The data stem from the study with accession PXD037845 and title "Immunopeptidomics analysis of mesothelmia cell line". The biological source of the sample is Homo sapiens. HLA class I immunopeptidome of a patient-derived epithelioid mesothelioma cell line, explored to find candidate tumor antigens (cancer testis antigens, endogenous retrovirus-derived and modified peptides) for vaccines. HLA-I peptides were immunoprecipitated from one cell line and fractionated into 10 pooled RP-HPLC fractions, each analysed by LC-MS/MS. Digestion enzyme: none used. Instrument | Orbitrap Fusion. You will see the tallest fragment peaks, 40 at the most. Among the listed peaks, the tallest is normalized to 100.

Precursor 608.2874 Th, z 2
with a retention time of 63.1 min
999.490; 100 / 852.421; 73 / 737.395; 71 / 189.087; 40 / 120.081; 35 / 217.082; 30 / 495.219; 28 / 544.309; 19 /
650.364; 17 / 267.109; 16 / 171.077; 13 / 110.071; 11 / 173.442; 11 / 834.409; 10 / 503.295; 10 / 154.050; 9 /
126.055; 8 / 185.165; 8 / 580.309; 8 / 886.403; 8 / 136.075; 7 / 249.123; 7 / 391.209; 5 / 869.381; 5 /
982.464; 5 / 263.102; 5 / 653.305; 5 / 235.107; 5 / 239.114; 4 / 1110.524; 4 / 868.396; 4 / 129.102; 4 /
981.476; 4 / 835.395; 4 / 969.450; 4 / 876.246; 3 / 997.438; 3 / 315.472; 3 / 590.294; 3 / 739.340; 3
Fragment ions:
y4	503.295
y5	650.364
y6	737.395
y7	852.421
y8	999.490
b2	217.082
b7	869.381
b8	997.438
y7-H2O	834.409
y7-NH3	835.395
y8-H2O	981.476
y8-NH3	982.464
y9-H2O	1110.524
a2	189.087
a8	969.450
internal SF	235.107
internal FD	263.102
internal SFR	391.209
Imm-F	120.081
Proposed sequence: SEFDSFRQSL (almost certain)
PTMs: none
Molecular formula: C53H78N14O19
Calculated monoisotopic mass: 1214.5568 Da
Mass error: +2.9 ppm
Explained intensity: 70%
Bond coverage: 7 of 9
From protein: 3'-5' RNA helicase YTHDC2 (YTHDC2, Q9H6S0)
Position in protein: 184-193
Precursor neutral mass: 1214.560 Da
Residues whose order the peaks leave open: S1-E2, S9-L10